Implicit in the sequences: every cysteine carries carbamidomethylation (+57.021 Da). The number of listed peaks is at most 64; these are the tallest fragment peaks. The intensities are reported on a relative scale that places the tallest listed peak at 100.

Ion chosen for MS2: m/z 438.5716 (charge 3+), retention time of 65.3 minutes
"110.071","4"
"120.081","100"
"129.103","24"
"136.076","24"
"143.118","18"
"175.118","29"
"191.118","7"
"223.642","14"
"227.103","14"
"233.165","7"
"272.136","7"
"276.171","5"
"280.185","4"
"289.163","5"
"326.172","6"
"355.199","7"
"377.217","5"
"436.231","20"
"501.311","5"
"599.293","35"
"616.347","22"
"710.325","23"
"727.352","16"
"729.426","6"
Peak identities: 175.118 = y1+ +R, 289.163 = y2+ +N, 436.231 = y3+ +F, 599.293 = y4+ +Y, 727.352 = y5+ +Q, 276.171 = b2+ +FK, 377.217 = b3+ +T, 272.136 = y2-NH3+, 710.325 = y5-NH3+, 120.081 = imm(F), 136.076 = imm(Y)
First choice: FKTPIQYFNR
Probability correct: 99%
Mods: none
Chemical formula: C63H92N16O15
Backbone bonds with an ion: 7 of 9
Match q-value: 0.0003
From protein: Uncharacterized protein (LOC101264227, A0A3Q7H3Z1)
Protein positions: 36-45
Observed mass: 1312.693 Da
Residues whose order the peaks leave open: F1-K2, P4-I5

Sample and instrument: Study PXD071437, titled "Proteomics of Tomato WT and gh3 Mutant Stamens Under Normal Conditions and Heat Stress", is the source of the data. Organism of origin: Solanum lycopersicum. Conditions of this sample: strain: Micro-Tom; material: stamens from 10 mm floral buds. Proteolysis was carried out with trypsin. The instrument in this experiment was Q Exactive.